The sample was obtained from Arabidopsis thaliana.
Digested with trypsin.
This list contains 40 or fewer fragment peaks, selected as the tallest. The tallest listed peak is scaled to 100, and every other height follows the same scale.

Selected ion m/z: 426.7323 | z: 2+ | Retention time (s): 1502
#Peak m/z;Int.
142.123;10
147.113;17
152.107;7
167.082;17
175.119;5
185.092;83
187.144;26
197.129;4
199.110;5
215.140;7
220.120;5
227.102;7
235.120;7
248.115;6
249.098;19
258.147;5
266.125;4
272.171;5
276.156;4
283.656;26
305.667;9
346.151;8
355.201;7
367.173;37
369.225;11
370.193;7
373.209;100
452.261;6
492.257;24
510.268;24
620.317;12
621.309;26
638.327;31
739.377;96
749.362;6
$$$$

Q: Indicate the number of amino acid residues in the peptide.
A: 7 residues long.

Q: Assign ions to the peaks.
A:
373.209 → y3
739.377 → y6
367.173 → TQH internal
638.327 → y5
187.144 → a2
492.257 → y4-18
510.268 → y4
147.113 → y1
620.317 → y5-18
370.193 → y6^2
227.102 → PE internal
235.120 → HP internal
355.201 → y3-18
215.140 → b2
199.110 → PE-28 internal
258.147 → y2-18
276.156 → y2
197.129 → b2-18
266.125 → QH internal

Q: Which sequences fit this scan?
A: LTQHPEK (prob. 99%)

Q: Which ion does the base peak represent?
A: At m/z 373.209 the ion is y3, which denotes the last 3 residues (PEK), charge 1+.